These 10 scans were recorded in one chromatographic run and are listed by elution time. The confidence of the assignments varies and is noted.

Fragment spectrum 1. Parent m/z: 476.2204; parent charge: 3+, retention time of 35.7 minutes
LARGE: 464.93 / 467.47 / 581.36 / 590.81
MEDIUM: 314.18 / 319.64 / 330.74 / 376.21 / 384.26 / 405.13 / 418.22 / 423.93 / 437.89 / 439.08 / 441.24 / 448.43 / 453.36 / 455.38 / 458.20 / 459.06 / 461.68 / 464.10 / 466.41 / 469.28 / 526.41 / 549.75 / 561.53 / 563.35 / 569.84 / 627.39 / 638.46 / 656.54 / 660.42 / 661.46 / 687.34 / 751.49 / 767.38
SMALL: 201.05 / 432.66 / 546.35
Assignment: H[+57.0215]GESLWNQENR (very low) or HGE[+57.0215]SLWNQENR (very low) or [+57.0215]-HGESLWNQENR (very low)
These differ only in where the modification sits.
Assigned peaks for the first candidate: {"y5++": 330.74, "b6++": 384.26, "y3": 418.22, "y6++": 423.93, "b7++": 441.24, "y4": 546.35, "b5-H2O": 563.35, "b9++": 569.84, "b5": 581.36, "y5": 660.42, "b6": 767.38}

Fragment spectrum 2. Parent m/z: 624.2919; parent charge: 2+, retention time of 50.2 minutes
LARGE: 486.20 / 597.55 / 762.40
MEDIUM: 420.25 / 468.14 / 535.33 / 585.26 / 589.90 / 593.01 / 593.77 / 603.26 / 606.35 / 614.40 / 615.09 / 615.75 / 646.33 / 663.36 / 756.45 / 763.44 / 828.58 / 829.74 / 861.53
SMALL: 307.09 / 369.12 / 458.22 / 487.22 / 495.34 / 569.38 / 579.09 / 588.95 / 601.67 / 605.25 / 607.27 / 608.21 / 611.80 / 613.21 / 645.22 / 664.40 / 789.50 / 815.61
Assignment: C[+39.9949]DKVVQDLC[+57.0215]K (medium)
Assigned peaks: {"y2": 307.09, "b3-H2O": 369.12, "y3": 420.25, "a4": 458.22, "b4-H2O": 468.14, "b4": 486.20, "b4 isotope": 487.22, "y8++": 495.34, "y4": 535.33, "b5": 585.26, "y5-NH3": 646.33, "y5": 663.36, "y5 isotope": 664.40, "y6": 762.40, "y6 isotope": 763.44, "b7": 828.58, "b7 isotope": 829.74, "y7": 861.53}

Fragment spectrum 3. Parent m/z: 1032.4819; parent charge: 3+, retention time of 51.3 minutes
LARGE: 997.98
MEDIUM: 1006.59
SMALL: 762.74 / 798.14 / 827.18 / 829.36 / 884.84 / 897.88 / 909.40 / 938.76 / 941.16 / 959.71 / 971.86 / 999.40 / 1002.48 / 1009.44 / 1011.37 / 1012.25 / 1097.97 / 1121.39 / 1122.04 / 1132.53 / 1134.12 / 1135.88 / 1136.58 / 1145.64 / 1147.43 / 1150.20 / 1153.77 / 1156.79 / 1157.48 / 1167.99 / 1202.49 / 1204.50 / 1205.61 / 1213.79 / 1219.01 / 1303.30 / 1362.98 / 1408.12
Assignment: not identified

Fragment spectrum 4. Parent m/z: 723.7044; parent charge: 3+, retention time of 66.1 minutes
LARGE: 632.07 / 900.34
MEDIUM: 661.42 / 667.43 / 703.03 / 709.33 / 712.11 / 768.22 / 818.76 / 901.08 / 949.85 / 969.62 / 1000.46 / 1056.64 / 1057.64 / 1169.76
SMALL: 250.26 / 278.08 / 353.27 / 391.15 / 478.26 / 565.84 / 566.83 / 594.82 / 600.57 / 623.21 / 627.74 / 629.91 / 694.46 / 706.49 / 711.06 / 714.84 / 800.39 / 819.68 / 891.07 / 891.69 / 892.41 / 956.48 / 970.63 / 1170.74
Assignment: unidentified

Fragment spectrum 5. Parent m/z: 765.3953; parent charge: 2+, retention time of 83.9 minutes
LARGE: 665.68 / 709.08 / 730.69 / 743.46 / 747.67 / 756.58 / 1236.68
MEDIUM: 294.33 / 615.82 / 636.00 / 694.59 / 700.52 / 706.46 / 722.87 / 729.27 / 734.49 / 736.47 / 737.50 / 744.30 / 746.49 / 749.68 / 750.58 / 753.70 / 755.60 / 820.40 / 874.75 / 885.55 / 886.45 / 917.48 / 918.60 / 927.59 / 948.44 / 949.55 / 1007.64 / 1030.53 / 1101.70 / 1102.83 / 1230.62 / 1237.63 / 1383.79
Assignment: unknown

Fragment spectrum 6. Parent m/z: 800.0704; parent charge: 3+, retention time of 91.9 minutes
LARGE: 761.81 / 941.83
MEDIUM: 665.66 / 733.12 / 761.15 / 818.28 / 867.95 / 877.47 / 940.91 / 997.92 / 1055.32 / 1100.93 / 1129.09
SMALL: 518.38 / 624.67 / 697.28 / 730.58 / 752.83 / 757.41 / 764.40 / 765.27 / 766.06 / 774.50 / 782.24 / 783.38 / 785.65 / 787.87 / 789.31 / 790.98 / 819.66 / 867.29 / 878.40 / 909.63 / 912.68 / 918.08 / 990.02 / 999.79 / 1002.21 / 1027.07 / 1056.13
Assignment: AAFDIFVLGAEDGC[+57.0215]ISTK[+57.0215]ELGK (very low) or AAFDIFVLGAEDGC[+57.0215]ISTKE[+57.0215]LGK (very low) or AAFDIFVLGAED[+57.0215]GC[+57.0215]ISTKELGK (very low) or AAFDIFVLGAE[+57.0215]DGC[+57.0215]ISTKELGK (very low)
These differ only in where the modification sits.
Assigned peaks for the first candidate: {"b5": 518.38, "y18+++ or b6": 665.66, "y13++": 733.12, "y14++": 761.81, "b7": 764.40, "y15++": 818.28, "y7": 819.66, "b8": 877.47, "b8 isotope": 878.40, "y17++": 940.91, "y18++": 997.92, "y19++": 1055.32}

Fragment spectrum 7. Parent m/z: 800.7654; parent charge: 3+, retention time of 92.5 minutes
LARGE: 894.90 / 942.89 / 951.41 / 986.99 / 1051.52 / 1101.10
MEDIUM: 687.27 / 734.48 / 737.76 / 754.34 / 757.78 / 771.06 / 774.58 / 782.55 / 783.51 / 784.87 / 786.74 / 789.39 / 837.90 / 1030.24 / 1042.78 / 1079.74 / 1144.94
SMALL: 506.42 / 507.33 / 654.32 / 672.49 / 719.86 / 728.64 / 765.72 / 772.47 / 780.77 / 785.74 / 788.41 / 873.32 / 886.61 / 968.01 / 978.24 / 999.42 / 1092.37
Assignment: LSVEALNSLTGEFK[+43.0058]GKYYPLK (very low) or LSVEALNSLTGEFKGK[+43.0058]YYPLK (very low)
These differ only in where the modification sits.
Assigned peaks for the first candidate: {"b13-H2O++": 672.49, "y11++": 687.27, "y19+++": 734.48, "y12++": 737.76, "y14++": 837.90, "y15++": 894.90, "y16++": 951.41, "y17++": 986.99, "y18++": 1051.52}

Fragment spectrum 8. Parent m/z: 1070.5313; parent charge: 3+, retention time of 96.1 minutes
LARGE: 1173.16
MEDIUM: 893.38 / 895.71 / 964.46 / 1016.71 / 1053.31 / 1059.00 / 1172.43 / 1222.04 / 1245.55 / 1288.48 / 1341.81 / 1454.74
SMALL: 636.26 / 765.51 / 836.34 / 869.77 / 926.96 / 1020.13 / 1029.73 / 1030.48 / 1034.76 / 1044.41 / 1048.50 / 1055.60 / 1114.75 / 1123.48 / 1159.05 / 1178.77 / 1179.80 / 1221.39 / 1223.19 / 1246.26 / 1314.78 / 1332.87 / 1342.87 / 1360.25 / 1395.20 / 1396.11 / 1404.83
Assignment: QGEEFEQK[+57.0215]IGQPTLLLYVDAGAETMTQR (very low) or [+57.0215]-QGEEFEQKIGQPTLLLYVDAGAETMTQR (very low)
These differ only in where the modification sits.
Assigned peaks for the first candidate: {"y5": 636.26, "y6 or b13++": 765.51, "y7": 836.34, "y8": 893.38, "y9": 964.46, "b17++": 1016.71, "b19-H2O++": 1114.75, "b19++": 1123.48, "b20++": 1159.05, "b21-H2O++ or y11": 1178.77, "y22++": 1245.55, "y12": 1341.81, "y12 isotope": 1342.87, "y13": 1454.74}

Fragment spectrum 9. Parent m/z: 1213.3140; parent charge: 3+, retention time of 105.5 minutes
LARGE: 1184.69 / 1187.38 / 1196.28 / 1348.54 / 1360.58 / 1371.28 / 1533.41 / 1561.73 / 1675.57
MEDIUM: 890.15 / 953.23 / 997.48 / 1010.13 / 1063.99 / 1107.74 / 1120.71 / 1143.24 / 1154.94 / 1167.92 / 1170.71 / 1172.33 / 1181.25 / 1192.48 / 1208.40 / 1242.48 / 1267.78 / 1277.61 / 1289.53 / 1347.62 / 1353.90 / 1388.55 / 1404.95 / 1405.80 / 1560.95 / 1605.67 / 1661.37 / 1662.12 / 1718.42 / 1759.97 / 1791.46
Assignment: LIASVADDEAAVPNNK[+57.0215]ITVVGVGQVGMAC[+57.0215]AISILGK (very low) or [+57.0215]-LIASVADDEAAVPNNKITVVGVGQVGMAC[+57.0215]AISILGK (very low)
These differ only in where the modification sits.
Assigned peaks for the first candidate: {"b17++": 890.15, "y11": 1120.71, "y24++": 1242.48, "y13": 1347.62, "b27++": 1353.90, "y14": 1404.95, "y16": 1560.95, "b31++": 1561.73, "b33++": 1661.37}

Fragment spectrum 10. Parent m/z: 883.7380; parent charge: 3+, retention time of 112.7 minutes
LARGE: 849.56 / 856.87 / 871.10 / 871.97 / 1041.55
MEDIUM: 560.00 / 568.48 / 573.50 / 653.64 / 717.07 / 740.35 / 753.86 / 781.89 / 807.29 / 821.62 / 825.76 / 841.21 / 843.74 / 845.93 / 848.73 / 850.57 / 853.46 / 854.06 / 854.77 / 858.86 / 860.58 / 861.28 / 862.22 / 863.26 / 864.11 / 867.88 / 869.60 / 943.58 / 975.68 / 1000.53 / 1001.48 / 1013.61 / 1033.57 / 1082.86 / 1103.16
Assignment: ATAEQLKTVMDDFAQFLD[+57.0215]TC[+57.0215]C[+57.0215]K (very low) or [+57.0215]-ATAEQLKTVMDDFAQFLDTC[+57.0215]C[+57.0215]K (very low)
These differ only in where the modification sits.
Assigned peaks for the first candidate: {"y4": 568.48, "b13-H2O++ or y17+++": 717.07, "y5": 740.35, "b15++": 825.76, "y6": 853.46, "y13++": 854.77, "y7": 1000.53, "b18++": 1041.55}

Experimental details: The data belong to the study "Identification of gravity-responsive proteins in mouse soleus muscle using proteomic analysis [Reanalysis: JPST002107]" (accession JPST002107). Biological source: Mus musculus. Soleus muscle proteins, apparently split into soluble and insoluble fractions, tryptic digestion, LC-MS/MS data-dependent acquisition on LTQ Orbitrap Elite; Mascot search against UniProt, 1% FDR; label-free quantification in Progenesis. Sample conditions: strain: C57BL/6J; material: soleus muscle; treatment: hypergravity. Peptides were produced with trypsin as the protease. Measurements were performed with LTQ Orbitrap Elite as the instrument. Fragment masses are of low resolution, good to about 0.5 m/z.